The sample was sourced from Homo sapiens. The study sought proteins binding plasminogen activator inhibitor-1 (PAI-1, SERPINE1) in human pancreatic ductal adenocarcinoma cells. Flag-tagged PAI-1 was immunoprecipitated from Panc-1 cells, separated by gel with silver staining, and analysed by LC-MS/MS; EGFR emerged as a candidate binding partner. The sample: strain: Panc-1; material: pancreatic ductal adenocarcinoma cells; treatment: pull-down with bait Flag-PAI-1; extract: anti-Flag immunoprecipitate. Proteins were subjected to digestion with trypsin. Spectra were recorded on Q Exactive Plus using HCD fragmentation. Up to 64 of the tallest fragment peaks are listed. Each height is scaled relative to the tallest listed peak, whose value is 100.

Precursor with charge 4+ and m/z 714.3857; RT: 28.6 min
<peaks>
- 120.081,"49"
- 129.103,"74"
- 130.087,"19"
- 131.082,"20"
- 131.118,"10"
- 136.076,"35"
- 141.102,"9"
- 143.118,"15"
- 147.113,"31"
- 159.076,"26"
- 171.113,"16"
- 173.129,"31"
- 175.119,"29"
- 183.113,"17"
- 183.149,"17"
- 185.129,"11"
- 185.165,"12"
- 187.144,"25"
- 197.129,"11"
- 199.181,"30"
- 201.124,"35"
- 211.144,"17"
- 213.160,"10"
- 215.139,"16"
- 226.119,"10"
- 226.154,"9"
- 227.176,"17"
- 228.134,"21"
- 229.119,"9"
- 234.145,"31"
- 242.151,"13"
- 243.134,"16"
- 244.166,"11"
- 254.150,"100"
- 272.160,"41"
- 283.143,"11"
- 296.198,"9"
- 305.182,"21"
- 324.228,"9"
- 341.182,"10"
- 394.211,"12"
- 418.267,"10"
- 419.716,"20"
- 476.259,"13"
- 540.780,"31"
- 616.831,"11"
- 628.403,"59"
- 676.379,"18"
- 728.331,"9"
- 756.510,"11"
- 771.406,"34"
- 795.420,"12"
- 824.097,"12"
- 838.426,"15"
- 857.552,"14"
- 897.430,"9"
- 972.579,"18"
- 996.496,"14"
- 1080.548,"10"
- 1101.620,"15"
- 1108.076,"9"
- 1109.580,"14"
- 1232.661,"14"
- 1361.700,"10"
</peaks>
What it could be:
1. ASLLSAPPC[Carbamidomethyl]RDIVIEMEDTKPLLASK (99%)
Modifications: carbamidomethylation on C9
Mass error: +5.5 ppm
Matched intensity: 61%
Backbone bonds with an ion: 15 of 25
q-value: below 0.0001
Protein match: Myoferlin (MYOF, Q9NZM1)
Protein's organism: Homo sapiens
Order taken from the database: A1-S2, S5-A6, P8-I14, T19-K20, P21-L22
What each peak is: 129.10 (y1-H2O) | 130.09 (y1-NH3) | 131.08 (a2) | 147.11 (y1) | 159.08 (b2) | 183.15 (int(PL-CO)) | 185.13 (int(LA)) | 185.17 (int(IV-CO)) | 199.18 (int(LL-CO)) | 201.12 (y4-NH3^2) | 211.14 (int(PL)) | 213.16 (int(IV)) | 215.14 (int(IE-CO)) | 226.15 (int(KP)) | 227.18 (int(LL)) | 229.12 (int(DI)) | 234.15 (y2) | 243.13 (int(IE)) | 244.17 (a3) | 254.15 (b3-H2O) | 272.16 (b3) | 305.18 (y3) | 324.23 (int(PLL)) | 418.27 (y4) | 616.83 (y11^2) | 628.40 (y6) | 771.41 (y20^3) | 824.10 (y22^3) | 857.55 (y8) | 972.58 (y9) | 1101.62 (y10) | 1108.08 (y19^2) | 1232.66 (y11) | 1361.70 (y12)